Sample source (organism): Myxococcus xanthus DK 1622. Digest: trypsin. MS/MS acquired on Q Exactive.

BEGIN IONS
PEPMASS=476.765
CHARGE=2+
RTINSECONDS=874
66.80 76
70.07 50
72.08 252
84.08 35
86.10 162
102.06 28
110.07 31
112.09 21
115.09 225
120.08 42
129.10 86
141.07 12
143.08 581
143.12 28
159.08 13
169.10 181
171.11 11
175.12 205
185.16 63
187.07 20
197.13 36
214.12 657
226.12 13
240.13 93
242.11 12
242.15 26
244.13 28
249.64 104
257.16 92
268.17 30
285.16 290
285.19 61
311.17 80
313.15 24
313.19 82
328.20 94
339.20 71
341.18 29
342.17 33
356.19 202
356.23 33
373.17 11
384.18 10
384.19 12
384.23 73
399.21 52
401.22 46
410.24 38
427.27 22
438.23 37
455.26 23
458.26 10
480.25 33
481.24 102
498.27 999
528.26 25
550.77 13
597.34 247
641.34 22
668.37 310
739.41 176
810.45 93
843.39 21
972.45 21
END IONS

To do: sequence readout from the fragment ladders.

Since the precursor at m/z 476.765 has charge 2+, its neutral mass is 951.515 Da.

y series | from C-terminus | start H2O + H+ (19.018):
y1 175.12: +156.10 = R
y3 401.22: +226.10 = possibly E + P
y4 498.27: +97.05 = P
y5 597.34: +99.07 = V
y6 668.37: +71.03 = A
y7 739.41: +71.04 = A
y8 810.45: +71.04 = A
From the last y ion to the whole peptide (MH+): 142.07 = perhaps A + A

b-ion series, N-terminus onward, starting at 1.007 (a proton):
b2 143.08: +142.07 = perhaps A + A
b3 214.12: +71.04 = A
b4 285.16: +71.04 = A
b5 356.19: +71.03 = A
b6 455.26: +99.07 = V

These steps get as far as [142.07 Da]AAAVP[226.10 Da]R, leaving the gaps open.

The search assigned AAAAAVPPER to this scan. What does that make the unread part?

142.07: AA, 142.074 by calculation
226.10: PE, 226.095 by calculation
Total: 951.514 Da calculated, 951.515 Da from the precursor.

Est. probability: 0.99
Assignments: y1 = 175.12, y3 = 401.22, y4 = 498.27, y5 = 597.34, y6 = 668.37, y7 = 739.41, y8 = 810.45, b2 = 143.08, b3 = 214.12, b4 = 285.16, b5 = 356.19, b6 = 455.26, y4-18 = 480.25, y4-17 = 481.24, a2 = 115.09, a4 = 257.16, a5 = 328.20, a6 = 427.27, int(AV-28) = 143.12, int(AV) = 171.11, int(VP) = 197.13, int(AAV) = 242.15, int(AVP) = 268.17, int(AAAV) = 313.19, int(AAVP) = 339.20, imm P = 70.07, imm V = 72.08, imm E = 102.06, imm R-17 = 112.09